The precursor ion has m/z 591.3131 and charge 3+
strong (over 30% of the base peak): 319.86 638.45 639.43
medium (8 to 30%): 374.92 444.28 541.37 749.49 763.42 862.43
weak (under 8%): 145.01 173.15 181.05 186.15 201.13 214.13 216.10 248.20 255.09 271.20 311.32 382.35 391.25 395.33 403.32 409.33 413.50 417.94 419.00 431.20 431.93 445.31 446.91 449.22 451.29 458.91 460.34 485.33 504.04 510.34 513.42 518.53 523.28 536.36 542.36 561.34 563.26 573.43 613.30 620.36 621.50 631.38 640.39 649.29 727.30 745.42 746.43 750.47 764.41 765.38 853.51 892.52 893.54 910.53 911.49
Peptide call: VTTM[Oxidation]SINVGSQPPPVTK, probability 0.99
PTMs: oxidation on M4; Theoretical neutral mass: 1770.9186 Da; Precursor error: -0.6 ppm; Explained intensity: 69%; Bond coverage: 11 of 16; Protein match: Endo-1,4-beta-xylanase (Ccel_0750, B8I7X1); Order taken from the database: V1-T2, T3-M4, S10-Q11, P14-V15, T16-K17
Explained peaks: a2 173.15; b2 201.13; y2 248.20; y6++ 319.86; y7-H2O++ 374.92; b4-H2O 431.20; y4 444.28; y4 13C 445.31; b4 449.22; b5 536.36; y5 541.37; y5 13C 542.36; y6-H2O 620.36; b6-H2O 631.38; y6 638.45; y6 13C 639.43; b6 649.29; b7-H2O 745.42; y7-NH3 749.49; y7-NH3 13C 750.47; b7 763.42; b7 13C 764.41; y8 853.51; b8 862.43; y9 910.53; y9 13C 911.49

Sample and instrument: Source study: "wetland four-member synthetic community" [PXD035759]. Recorded for this sample: organism: Ruminiclostridium cellulolyticum + Desulfovibrio vulgaris + Methanospirillum hungatei + Methanosaeta concilii; strain: H10 + Hildenborough + JF-1 + GP6; material: cells (quad-culture cell pellet); medium: modified VM medium with 10 g/L cellulose. enzyme=trypsin. Fragment spectra were generated by HCD and measured on LTQ Orbitrap Elite. MS2 resolution: low (0.5 m/z tolerance).